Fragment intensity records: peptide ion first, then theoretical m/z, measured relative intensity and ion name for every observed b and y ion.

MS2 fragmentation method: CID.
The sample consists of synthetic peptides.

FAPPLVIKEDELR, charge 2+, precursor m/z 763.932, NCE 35
219.113,1 [b(2)];
288.203,3 [y(2)];
316.166,1 [b(3)];
395.209,1 [y(6)++];
413.218,1 [b(4)];
417.246,2 [y(3)];
498.300,1 [b(9)++];
501.285,1 [y(8)++];
526.302,1 [b(5)];
532.273,1 [y(4)];
557.827,1 [y(9)++];
606.353,3 [y(10)++];
620.335,1 [b(11)++];
625.371,2 [b(6)];
654.880,100 [y(11)++];
661.315,2 [y(5)];
690.398,2 [y(12)++];
738.455,1 [b(7)];
789.410,3 [y(6)];
866.550,1 [b(8)];
902.494,4 [y(7)];
995.592,1 [b(9)];
1001.563,2 [y(8)];
1110.619,1 [b(10)];
1114.647,1 [y(9)];
1211.699,4 [y(10)];
1239.662,2 [b(11)];
1308.752,2 [y(11)];
1352.746,1 [b(12)];
1379.789,1 [y(12)]

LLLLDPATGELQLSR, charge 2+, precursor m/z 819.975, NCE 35
262.151,1 [y(2)];
340.259,11 [b(3)];
375.235,3 [y(3)];
401.725,1 [y(7)++];
453.344,5 [b(4)];
487.767,1 [y(9)++];
503.294,5 [y(4)];
536.293,9 [y(10)++];
568.370,21 [b(5)];
593.807,4 [y(11)++];
616.378,5 [y(5)];
650.349,2 [y(12)++];
665.423,1 [b(6)];
706.891,18 [y(13)++];
736.460,3 [b(7)];
745.420,3 [y(6)];
763.433,1 [y(14)++];
802.442,15 [y(7)];
837.508,4 [b(8)];
894.529,2 [b(9)];
903.489,8 [y(8)];
974.527,4 [y(9)];
1023.572,3 [b(10)];
1071.579,100 [y(10)];
1136.656,2 [b(11)];
1186.606,37 [y(11)];
1264.715,3 [b(12)];
1299.690,11 [y(12)];
1377.799,2 [b(13)];
1412.774,3 [y(13)];
1464.831,1 [b(14)]

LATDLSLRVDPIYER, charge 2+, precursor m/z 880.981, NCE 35
286.176,1 [b(3)];
304.162,1 [y(2)];
401.203,1 [b(4)];
467.225,1 [y(3)];
485.290,1 [b(9)++];
514.287,1 [b(5)];
524.283,1 [y(8)++];
580.825,1 [y(9)++];
591.330,1 [b(11)++];
601.319,1 [b(6)];
624.341,1 [y(10)++];
677.362,100 [y(5)];
680.883,14 [y(11)++];
714.403,1 [b(7)];
729.404,1 [b(13)++];
738.396,1 [y(12)++];
788.920,1 [y(13)++];
792.389,2 [y(6)];
824.439,3 [y(14)++];
870.504,1 [b(8)];
891.457,1 [y(7)];
969.573,1 [b(9)];
1047.558,1 [y(8)];
1084.600,94 [b(10)];
1160.642,1 [y(9)];
1181.652,1 [b(11)];
1247.674,1 [y(10)];
1294.737,2 [b(12)];
1360.758,1 [y(11)];
1457.800,1 [b(13)];
1475.785,1 [y(12)];
1586.842,3 [b(14)]

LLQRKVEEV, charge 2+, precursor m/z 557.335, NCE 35
227.175,21 [b(2)];
247.129,8 [y(2)];
256.171,2 [b(4)++];
302.171,22 [y(5)++];
320.219,2 [b(5)++];
355.234,10 [b(3)];
369.753,9 [b(6)++];
376.171,9 [y(3)];
380.222,1 [y(6)++];
434.274,33 [b(7)++];
444.251,24 [y(7)++];
475.240,10 [y(4)];
498.795,100 [b(8)++];
500.793,34 [y(8)++];
511.335,19 [b(4)];
603.335,9 [y(5)];
639.430,35 [b(5)];
738.498,82 [b(6)];
759.436,14 [y(6)];
867.541,52 [b(7)];
887.495,33 [y(7)];
996.584,2 [b(8)];
1000.579,3 [y(8)]

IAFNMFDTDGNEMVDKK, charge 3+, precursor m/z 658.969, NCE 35
185.128,1 [b(2)];
245.155,1 [y(4)++];
275.208,2 [y(2)];
310.675,1 [y(5)++];
332.197,1 [b(3)];
375.197,1 [y(6)++];
390.235,1 [y(3)];
432.218,1 [y(7)++];
446.240,1 [b(4)];
460.729,3 [y(8)++];
489.303,1 [y(4)];
518.242,1 [y(9)++];
568.766,4 [y(10)++];
577.280,3 [b(5)];
620.344,1 [y(5)];
626.280,5 [y(11)++];
699.814,18 [y(12)++];
724.349,1 [b(6)];
749.386,1 [y(6)];
765.334,9 [y(13)++];
822.356,18 [y(14)++];
839.376,1 [b(7)];
863.429,1 [y(7)];
895.890,100 [y(15)++];
914.898,1 [b(16)++];
920.451,1 [y(8)];
931.408,24 [y(16)++];
940.423,1 [b(8)];
1035.478,1 [y(9)];
1055.450,1 [b(9)];
1112.472,1 [b(10)];
1136.525,1 [y(10)];
1226.515,1 [b(11)];
1251.552,1 [y(11)];
1355.557,1 [b(12)];
1486.598,1 [b(13)];
1585.666,1 [b(14)]

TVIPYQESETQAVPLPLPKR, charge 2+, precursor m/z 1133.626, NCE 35
400.267,6 [y(3)];
411.260,1 [b(4)];
513.351,1 [y(4)];
559.856,1 [y(10)++];
574.324,1 [b(5)];
610.380,14 [y(11)++];
610.404,14 [y(5)];
702.382,1 [b(6)];
718.417,1 [y(13)++];
723.488,2 [y(6)];
820.540,100 [y(7)];
831.425,2 [b(7)];
918.457,1 [b(8)];
919.609,19 [y(8)];
928.499,2 [y(16)++];
990.646,12 [y(9)];
1033.568,22 [y(18)++];
1046.570,1 [b(19)++];
1047.499,2 [b(9)];
1083.102,1 [y(19)++];
1118.704,5 [y(10)];
1148.547,1 [b(10)];
1219.752,12 [y(11)];
1276.606,2 [b(11)];
1347.643,6 [b(12)];
1348.795,5 [y(12)];
1435.827,15 [y(13)];
1446.711,10 [b(13)];
1543.764,1 [b(14)];
1564.869,9 [y(14)];
1656.848,3 [b(15)];
1692.928,2 [y(15)];
1753.901,1 [b(16)];
1855.991,1 [y(16)];
1866.985,1 [b(17)];
1953.044,12 [y(17)]

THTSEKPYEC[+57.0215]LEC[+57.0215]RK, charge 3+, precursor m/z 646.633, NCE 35
214.100,1 [b(4)++];
232.126,1 [y(3)++];
239.114,18 [b(2)];
296.647,1 [y(4)++];
303.214,1 [y(2)];
340.162,3 [b(3)];
353.189,1 [y(5)++];
391.196,1 [b(7)++];
427.194,1 [b(4)];
433.205,4 [y(6)++];
463.245,7 [y(3)];
472.727,1 [b(8)++];
497.726,1 [y(7)++];
537.249,2 [b(9)++];
556.236,3 [b(5)];
592.287,10 [y(4)];
617.264,3 [b(10)++];
673.806,2 [b(11)++];
684.331,2 [b(6)];
691.831,8 [y(10)++];
705.371,4 [y(5)];
738.327,2 [b(12)++];
756.353,4 [y(11)++];
781.384,1 [b(7)];
799.869,44 [y(12)++];
850.393,100 [y(13)++];
865.402,5 [y(6)];
896.393,4 [b(14)++];
918.922,1 [y(14)++];
944.447,1 [b(8)];
994.444,1 [y(7)];
1073.490,1 [b(9)];
1157.508,1 [y(8)];
1233.521,1 [b(10)];
1254.561,5 [y(9)];
1382.656,1 [y(10)]

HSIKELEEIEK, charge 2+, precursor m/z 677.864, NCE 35
225.098,40 [b(2)];
276.155,20 [y(2)];
298.164,2 [b(5)++];
324.166,1 [y(5)++];
338.182,18 [b(3)];
389.239,23 [y(3)];
419.227,3 [b(7)++];
445.229,1 [y(7)++];
466.277,14 [b(4)];
483.748,9 [b(8)++];
509.277,16 [y(8)++];
518.282,49 [y(4)];
540.290,13 [b(9)++];
565.819,4 [y(9)++];
595.320,18 [b(5)];
604.812,22 [b(10)++];
609.335,100 [y(10)++];
647.325,36 [y(5)];
708.404,13 [b(6)];
760.409,38 [y(6)];
837.446,47 [b(7)];
889.451,59 [y(7)];
966.489,33 [b(8)];
1017.546,77 [y(8)];
1079.573,50 [b(9)];
1130.630,85 [y(9)];
1208.616,39 [b(10)];
1217.662,33 [y(10)]

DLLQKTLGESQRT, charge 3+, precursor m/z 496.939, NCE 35
229.118,27 [b(2)];
246.132,3 [y(4)++];
276.167,3 [y(2)];
299.682,1 [b(5)++];
310.654,2 [y(5)++];
339.164,5 [y(6)++];
342.202,13 [b(3)];
350.205,2 [b(6)++];
395.706,3 [y(7)++];
404.225,6 [y(3)];
406.747,5 [b(7)++];
435.258,3 [b(8)++];
446.230,3 [y(8)++];
470.261,5 [b(4)];
491.257,15 [y(4)];
499.779,1 [b(9)++];
510.278,18 [y(9)++];
543.295,7 [b(10)++];
574.307,44 [y(10)++];
598.356,2 [b(5)];
607.325,2 [b(11)++];
620.300,6 [y(5)];
630.849,100 [y(11)++];
677.321,22 [y(6)];
685.375,39 [b(12)++];
687.391,1 [y(12)++];
699.404,4 [b(6)];
790.405,1 [y(7)];
812.488,6 [b(7)];
869.509,2 [b(8)];
891.453,1 [y(8)];
998.552,1 [b(9)];
1019.548,1 [y(9)]